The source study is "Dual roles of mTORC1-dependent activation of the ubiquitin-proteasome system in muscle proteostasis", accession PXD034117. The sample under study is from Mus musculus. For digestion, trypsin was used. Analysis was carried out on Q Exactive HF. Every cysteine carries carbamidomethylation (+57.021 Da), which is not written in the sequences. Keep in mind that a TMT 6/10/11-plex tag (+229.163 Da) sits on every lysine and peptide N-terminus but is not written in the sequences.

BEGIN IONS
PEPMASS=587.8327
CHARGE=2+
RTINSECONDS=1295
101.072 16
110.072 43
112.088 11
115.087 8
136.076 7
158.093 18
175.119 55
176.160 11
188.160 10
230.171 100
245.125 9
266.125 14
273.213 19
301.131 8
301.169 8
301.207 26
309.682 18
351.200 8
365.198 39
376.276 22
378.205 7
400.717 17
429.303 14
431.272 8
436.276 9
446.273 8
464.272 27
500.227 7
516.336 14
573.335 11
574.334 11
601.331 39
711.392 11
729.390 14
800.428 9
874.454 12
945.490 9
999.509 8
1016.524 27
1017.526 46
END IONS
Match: AYHQALSR
Estimated probability: 99%
Other contenders: none in contention
Theoretical neutral mass: 1173.6457 Da | Bonds covered: 6 of 7 | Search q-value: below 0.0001 | Observed mass: 1173.651 Da
Ion assignments: 101.072 is immonium Q | 110.072 is immonium H | 112.088 is immonium R-NH3 | 136.076 is immonium Y | 158.093 is y1-NH3 | 175.119 is y1 | 230.171 is whole tag | 245.125 is y2-NH3 | 266.125 is internal HQ | 273.213 is a1 | 301.131 is internal YH | 301.207 is b1 | 365.198 is b4(2+) | 400.717 is b5(2+) | 436.276 is a2 | 446.273 is y4 | 464.272 is b2 | 500.227 is internal YHQA | 573.335 is a3 | 574.334 is y5 | 601.331 is b3 | 711.392 is y6 | 729.390 is b4 | 800.428 is b5 | 874.454 is y7